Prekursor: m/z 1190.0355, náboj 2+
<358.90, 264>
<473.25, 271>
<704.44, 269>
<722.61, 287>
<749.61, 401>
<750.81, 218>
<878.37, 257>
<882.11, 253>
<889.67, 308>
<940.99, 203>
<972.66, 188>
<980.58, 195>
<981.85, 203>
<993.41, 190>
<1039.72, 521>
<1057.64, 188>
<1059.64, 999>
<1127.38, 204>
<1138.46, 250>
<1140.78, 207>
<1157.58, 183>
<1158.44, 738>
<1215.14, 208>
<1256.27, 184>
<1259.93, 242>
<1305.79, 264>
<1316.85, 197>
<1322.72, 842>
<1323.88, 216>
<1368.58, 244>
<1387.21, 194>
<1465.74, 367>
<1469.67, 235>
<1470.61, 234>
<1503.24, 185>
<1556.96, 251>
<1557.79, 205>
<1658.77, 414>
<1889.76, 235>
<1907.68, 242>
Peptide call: ESDWGFTSFM(ox)PLSELYNPSR - 0.90
Modified residues: oxidation on M10 | Formula: C107H151N25O35S | Precursor error: +1.7 ppm | Intensity explained: 37% | Backbone bonds with an ion: 7 of 19 | Precursor neutral mass: 2378.056 Da | Order not shown by the fragments: E1-F6, M10-S13, L15-Y16, N17-R20
Annotated peaks:
<358.90, 264> (n/a)
<473.25, 271> (y_4)
<704.44, 269> (b_6-H2O)
<722.61, 287> (b_6)
<749.61, 401> (y_6)
<750.81, 218> (y_6 isotope)
<878.37, 257> (y_7)
<882.11, 253> (n/a)
<889.67, 308> (n/a)
<940.99, 203> (n/a)
<972.66, 188> (n/a)
<980.58, 195> (n/a)
<981.85, 203> (n/a)
<993.41, 190> (n/a)
<1039.72, 521> (n/a)
<1057.64, 188> (b_9)
<1059.64, 999> (n/a)
<1127.38, 204> (n/a)
<1138.46, 250> (n/a)
<1140.78, 207> (n/a)
<1157.58, 183> (y_10-H2O)
<1158.44, 738> (n/a)
<1215.14, 208> (n/a)
<1256.27, 184> (n/a)
<1259.93, 242> (n/a)
<1305.79, 264> (y_11-NH3)
<1316.85, 197> (n/a)
<1322.72, 842> (y_11)
<1323.88, 216> (y_11 isotope)
<1368.58, 244> (n/a)
<1387.21, 194> (n/a)
<1465.74, 367> (n/a)
<1469.67, 235> (y_12)
<1470.61, 234> (y_12 isotope)
<1503.24, 185> (n/a)
<1556.96, 251> (y_13)
<1557.79, 205> (y_13 isotope)
<1658.77, 414> (n/a)
<1889.76, 235> (n/a)
<1907.68, 242> (n/a)

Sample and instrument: The study's record names Triticum aestivum and [Pennisetum] glaucum subsp. monodii. Comparative physiological and proteomic study of drought stress responses in drought-tolerant and susceptible genotypes of pearl millet (843-22B, ICTP8203) and wheat (White Fife, TRI 5630). Roots, leaves and seeds were collected from well-watered control and drought-stressed plants with four biological replicates per condition to define stay-green and senescence proteome signatures. Conditions of this sample: extract: total protein, SDS-PAGE pre-fractionated, in-gel tryptic digest. The peptides come from proteins digested with trypsin. The measurements used LTQ Orbitrap Elite as the mass spectrometer and CID for fragmentation. Fragment m/z values are accurate only to about 0.5.